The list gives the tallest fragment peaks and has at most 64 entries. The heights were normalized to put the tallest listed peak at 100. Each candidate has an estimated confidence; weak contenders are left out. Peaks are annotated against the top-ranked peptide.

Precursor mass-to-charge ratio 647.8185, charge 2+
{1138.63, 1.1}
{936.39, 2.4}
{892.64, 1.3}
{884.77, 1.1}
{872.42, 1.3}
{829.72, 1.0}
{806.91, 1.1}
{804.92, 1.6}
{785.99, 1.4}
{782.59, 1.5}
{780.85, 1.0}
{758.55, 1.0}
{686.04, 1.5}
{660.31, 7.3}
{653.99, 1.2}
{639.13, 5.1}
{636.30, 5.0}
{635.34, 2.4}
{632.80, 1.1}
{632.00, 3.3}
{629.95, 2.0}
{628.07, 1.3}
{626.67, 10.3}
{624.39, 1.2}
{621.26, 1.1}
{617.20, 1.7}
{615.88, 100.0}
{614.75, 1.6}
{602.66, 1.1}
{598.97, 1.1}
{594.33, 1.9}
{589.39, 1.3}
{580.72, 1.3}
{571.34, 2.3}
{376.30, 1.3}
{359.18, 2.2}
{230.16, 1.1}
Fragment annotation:
mz,ion
635.34,y5
660.31,b3
Possible identities:
* (+229.16)-EWDM(+15.99)EALR [0.90]
PTMs: a TMT 6/10/11-plex tag on the N-terminus and oxidation on M4; Molecular formula: C53[13C]4H88N13[15N]O18S; Theoretical neutral mass: 1293.6226 Da; Intensity explained: 6%; Cleavages seen: 1 of 7; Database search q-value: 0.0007; Source protein: Cytoskeleton-associated protein 4 (CKAP4, Q07065); Position in protein: 304-311; Order not fixed by the main ion series: E1-D3, M4-R8

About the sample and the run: Derived from Homo sapiens. Sample conditions: fraction: 17. The digesting enzyme was trypsin. The fragmentation method was CID, and the measurements were made on Orbitrap Fusion Lumos. The fragment scans are low resolution (about ±0.5 m/z).